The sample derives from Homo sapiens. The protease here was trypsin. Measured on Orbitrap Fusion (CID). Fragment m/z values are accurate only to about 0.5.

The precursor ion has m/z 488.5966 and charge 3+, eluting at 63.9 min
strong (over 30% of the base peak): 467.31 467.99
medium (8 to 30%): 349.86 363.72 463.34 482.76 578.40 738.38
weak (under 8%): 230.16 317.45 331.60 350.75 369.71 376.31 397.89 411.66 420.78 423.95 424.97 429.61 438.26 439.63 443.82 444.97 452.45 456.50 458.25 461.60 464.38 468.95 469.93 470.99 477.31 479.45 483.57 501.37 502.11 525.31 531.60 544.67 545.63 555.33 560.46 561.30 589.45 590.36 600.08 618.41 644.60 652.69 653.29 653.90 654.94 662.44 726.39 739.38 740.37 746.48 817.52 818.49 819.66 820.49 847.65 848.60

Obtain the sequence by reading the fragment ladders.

The precursor m/z of 488.5966 at charge 3+ translates to a neutral mass of 1462.768 Da.

Reading from the C-terminal end, the y series starts at water plus a proton (19.018):
y1 376.31: +357.29 = K(+229.16)
y2 463.34: +87.03 = S
y3 578.40: +115.06 = D
y4 738.38: +159.98 = C(+57.02)
Going from the last y ion to the whole peptide (MH+): 725.40 = an open gap

b series, read from the N-terminus, beginning at a proton (1.007):
b? 589.45: +588.44 = an open gap
b? 726.39: +136.94 = H

The steps fix <gap 588.44>HC[Carbamidomethyl]DSK[TMT6plex], where a mass stands for residues that they leave open.

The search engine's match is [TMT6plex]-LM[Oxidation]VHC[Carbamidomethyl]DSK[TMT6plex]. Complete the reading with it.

Gap 588.44 -> [TMT6plex]-LM[Oxidation]V (588.351)
Whole peptide: calculated 1462.768 Da, measured 1462.768.

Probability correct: 99%
Peak annotations:
- b4 2+, 363.72
- y4 2+, 369.71
- y1, 376.31
- y5 2+, 438.26
- b5 2+, 443.82
- y2, 463.34
- y2 13C, 464.38
- p-H2O 3+, 482.76
- b6 2+, 501.37
- y3, 578.40
- b3, 589.45
- b4, 726.39
- y4, 738.38
- y4 13C, 739.38